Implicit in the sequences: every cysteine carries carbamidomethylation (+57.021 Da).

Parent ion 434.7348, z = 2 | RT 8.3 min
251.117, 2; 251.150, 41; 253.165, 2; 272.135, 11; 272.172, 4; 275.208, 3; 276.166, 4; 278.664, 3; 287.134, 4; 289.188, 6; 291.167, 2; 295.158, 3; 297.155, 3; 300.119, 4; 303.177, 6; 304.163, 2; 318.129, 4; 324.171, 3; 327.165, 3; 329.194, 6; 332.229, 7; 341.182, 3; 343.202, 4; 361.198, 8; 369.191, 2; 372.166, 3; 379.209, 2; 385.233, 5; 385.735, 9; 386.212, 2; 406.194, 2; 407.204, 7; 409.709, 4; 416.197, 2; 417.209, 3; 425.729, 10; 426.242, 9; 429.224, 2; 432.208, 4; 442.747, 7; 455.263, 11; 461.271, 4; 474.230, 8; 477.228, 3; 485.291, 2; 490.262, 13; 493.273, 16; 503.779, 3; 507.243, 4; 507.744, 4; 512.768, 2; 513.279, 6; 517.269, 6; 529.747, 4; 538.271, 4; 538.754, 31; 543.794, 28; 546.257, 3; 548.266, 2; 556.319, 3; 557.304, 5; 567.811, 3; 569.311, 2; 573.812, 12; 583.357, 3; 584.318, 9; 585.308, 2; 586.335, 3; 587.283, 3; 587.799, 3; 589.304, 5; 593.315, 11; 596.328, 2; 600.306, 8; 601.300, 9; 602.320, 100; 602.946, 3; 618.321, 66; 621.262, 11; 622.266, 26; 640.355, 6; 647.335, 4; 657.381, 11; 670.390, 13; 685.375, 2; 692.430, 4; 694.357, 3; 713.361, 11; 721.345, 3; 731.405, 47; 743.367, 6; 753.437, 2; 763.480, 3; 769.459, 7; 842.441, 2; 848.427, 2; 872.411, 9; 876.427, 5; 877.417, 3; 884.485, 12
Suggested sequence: HLQSVER 0.99
Formula: C36H61N13O12 | Calculated monoisotopic mass: 867.4563 Da | Bond coverage: 5 of 6 | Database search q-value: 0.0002 | Source protein: Transcription elongation factor GreA (greA, A0AAE6G014) | Location: 24-30 | Measured neutral mass: 867.455 Da | Order taken from the database: S4-V5
Identified fragments:
- 618.321: y5
- 731.405: y6
- 251.150: b2
- 490.262: y4
- 425.729: precursor-H2O²⁺
- 601.300: y5-NH3
- 361.198: b3-H2O
- 600.306: y5-H2O
- 287.134: y2-NH3
- 694.357: b6
- 379.209: b3
- 304.163: y2

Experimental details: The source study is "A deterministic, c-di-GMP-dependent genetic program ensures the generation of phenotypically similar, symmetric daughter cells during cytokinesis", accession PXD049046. Sampled organism(s): Myxococcus xanthus. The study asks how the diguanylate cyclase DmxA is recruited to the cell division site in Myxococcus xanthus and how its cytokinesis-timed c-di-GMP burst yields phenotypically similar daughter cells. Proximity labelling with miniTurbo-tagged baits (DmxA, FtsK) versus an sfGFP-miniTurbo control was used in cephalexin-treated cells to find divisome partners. The sample: material: cells; treatment: biotin 100 µM and cephalexin 35 µg/ml; time: 4 h; medium: 1% CTT liquid medium; extract: streptavidin enrichment of biotinylated proteins, on-bead tryptic digest. The peptides result from digestion with trypsin. MS instrument: Orbitrap Exploris 480 | fragmentation: HCD.